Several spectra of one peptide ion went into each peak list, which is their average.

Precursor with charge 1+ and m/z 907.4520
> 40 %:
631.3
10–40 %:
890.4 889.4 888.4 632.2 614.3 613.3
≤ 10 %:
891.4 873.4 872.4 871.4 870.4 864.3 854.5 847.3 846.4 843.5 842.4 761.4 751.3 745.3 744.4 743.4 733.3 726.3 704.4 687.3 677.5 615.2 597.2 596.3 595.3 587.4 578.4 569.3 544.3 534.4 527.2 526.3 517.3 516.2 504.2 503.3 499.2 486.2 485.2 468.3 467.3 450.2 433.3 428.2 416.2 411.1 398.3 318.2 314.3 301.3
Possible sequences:
#1 YLPTDNGK | 0.99
Modified residues: none | Elemental formula: C40H62N10O14 | Calculated monoisotopic mass: 906.4447 Da | Backbone bonds with an ion: 1 of 7 | From protein: Protein/nucleic acid deglycase 1 (hchA, P31658) | Location: 60-67 | Organism: Escherichia coli | Stretches of unproven order: Y1-L2, P3-K8
Matched peaks: 613.3 [y6-H2O+]; 631.3 [y6+]; 632.2 [y6+ isotope]; 889.4 [prec-H2O+]

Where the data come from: Sample origin: Escherichia coli. Peptide fragmentation: CID. The fragment scans are low resolution (about ±0.5 m/z).